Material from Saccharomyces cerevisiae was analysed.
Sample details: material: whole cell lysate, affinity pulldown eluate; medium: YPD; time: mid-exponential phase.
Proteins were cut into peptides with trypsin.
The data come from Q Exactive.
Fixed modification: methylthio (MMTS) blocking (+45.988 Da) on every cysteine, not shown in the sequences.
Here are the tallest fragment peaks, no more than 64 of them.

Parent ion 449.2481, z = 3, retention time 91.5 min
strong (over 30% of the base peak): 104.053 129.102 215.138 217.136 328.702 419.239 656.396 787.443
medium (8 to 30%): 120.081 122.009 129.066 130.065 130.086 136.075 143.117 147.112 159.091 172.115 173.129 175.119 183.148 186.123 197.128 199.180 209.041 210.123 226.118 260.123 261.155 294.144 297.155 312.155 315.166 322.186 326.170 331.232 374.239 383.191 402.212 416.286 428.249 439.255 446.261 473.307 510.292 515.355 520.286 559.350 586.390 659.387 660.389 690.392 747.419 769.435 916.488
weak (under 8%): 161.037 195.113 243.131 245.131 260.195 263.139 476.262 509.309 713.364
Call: MLGKEPGLTPFR (confident, 99%)
Mods: none
Formula: C61H100N16O16S
Precursor error: +0.1 ppm
Intensity explained: 37%
Protein: Sterol-4-alpha-carboxylate 3-dehydrogenase ERG26, decarboxylating (ERG26, P53199)
Residues: 296-307
Residues whose order the peaks leave open: M1-L2, G3-K4
Assignments:
175.12: y1
322.19: y2
419.24: y3
210.12: y3++
520.29: y4
690.39: y6
787.44: y7
916.49: y8
245.13: b2
713.36: b7
402.21: y3-NH3
769.44: y7-H2O
217.14: a2
297.16: int. GKE-H2O
315.17: int. GKE
428.25: int. LGKE
104.05: immonium M
120.08: immonium F